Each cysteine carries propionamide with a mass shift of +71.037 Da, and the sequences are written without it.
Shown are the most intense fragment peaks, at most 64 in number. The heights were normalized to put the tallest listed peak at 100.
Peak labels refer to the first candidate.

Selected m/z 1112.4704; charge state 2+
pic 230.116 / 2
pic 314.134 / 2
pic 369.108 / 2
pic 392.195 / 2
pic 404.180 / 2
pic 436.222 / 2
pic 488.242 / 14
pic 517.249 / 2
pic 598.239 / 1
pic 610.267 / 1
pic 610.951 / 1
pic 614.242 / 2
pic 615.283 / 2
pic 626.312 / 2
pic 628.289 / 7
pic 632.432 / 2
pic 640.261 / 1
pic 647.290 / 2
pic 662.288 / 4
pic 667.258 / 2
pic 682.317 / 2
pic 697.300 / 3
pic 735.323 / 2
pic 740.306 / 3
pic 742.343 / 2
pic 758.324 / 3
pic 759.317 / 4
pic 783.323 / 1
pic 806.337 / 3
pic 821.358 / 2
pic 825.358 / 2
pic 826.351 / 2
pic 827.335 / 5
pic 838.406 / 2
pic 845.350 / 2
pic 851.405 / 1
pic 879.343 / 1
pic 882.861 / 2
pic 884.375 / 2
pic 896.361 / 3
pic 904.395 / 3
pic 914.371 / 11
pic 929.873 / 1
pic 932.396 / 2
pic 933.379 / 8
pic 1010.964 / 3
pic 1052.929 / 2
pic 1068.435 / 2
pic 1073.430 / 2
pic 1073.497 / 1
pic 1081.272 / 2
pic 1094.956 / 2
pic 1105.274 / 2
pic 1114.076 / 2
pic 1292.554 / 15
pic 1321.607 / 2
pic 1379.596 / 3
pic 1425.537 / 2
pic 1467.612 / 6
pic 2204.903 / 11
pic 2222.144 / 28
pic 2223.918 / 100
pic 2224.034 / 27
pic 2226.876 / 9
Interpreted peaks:
488.242	y4+
662.288	y5+
825.358	y6+
1292.554	y11+
1379.596	y12+
230.116	b2+
758.324	b6+
845.350	b7+
932.396	b8+
1052.929	y18-H2O++
740.306	b6-H2O+
827.335	b7-H2O+
914.371	b8-H2O+
1068.435	b10-H2O+
904.395	a8+
314.134	int PSE
Matches:
- TQSFYMSSPGPSEYCPSER (0.90)
Modifications: only the fixed ones
Elemental formula: C95H138N24O34S2
Precursor mass error: +0.6 ppm
Intensity explained: 21%
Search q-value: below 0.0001
Protein's organism: Homo sapiens

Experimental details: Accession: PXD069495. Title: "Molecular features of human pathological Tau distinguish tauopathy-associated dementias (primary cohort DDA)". Sample source (organism): Homo sapiens. The sample: material: cerebral cortex; clinical group: chronic traumatic encephalopathy; extract: sarkosyl-insoluble fraction. Digestion protease: trypsin. MS/MS acquired on timsTOF Pro.